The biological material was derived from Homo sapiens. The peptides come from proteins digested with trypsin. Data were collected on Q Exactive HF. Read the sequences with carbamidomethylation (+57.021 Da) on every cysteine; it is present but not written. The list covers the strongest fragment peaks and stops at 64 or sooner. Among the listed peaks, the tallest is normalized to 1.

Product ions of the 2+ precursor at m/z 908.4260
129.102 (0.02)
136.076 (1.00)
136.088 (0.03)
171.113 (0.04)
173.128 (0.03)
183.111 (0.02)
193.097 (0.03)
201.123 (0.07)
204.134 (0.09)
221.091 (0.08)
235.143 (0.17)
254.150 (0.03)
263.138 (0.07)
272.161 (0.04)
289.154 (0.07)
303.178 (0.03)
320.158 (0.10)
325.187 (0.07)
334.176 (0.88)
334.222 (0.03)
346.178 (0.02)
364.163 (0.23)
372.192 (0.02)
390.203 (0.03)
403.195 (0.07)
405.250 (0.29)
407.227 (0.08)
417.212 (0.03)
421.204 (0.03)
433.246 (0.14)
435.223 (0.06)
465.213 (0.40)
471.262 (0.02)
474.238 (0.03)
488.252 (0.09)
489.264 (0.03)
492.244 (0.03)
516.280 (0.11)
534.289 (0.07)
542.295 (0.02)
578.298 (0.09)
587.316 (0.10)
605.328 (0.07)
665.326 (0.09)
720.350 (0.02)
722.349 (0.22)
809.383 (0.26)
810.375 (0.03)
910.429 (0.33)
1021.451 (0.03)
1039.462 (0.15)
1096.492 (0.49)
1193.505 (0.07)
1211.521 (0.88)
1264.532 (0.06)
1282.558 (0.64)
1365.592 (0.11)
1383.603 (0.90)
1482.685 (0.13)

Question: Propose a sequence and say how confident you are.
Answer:
1. LGYVTADGETSGSITCGK	99%

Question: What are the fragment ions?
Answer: {"204.134": "y2 +GK", "364.163": "y3 +C", "465.213": "y4 +T", "578.298": "y5 +I", "665.326": "y6 +S", "722.349": "y7 +G", "809.383": "y8 +S", "910.429": "y9 +T", "1039.462": "y10 +E", "1096.492": "y11 +G", "1211.521": "y12 +D", "1282.558": "y13 +A", "1383.603": "y14 +T", "1482.685": "y15 +V", "171.113": "b2 +LG", "334.176": "b3 +Y", "433.246": "b4 +V", "534.289": "b5 +T", "605.328": "b6 +A", "720.350": "b7 +D", "129.102": "y1-H2O", "1021.451": "y10-H2O", "1193.505": "y12-H2O", "1365.592": "y14-H2O", "516.280": "b5-H2O", "587.316": "b6-H2O", "405.250": "a4", "173.128": "internal-VT-CO", "183.111": "internal-VT-H2O", "193.097": "internal-GY-CO", "201.123": "internal-VT", "221.091": "internal-GY", "235.143": "internal-YV-CO", "254.150": "internal-VTA-H2O", "263.138": "internal-YV", "272.161": "internal-VTA", "320.158": "internal-GYV", "435.223": "internal-YVTA", "136.076": "immonium Y"}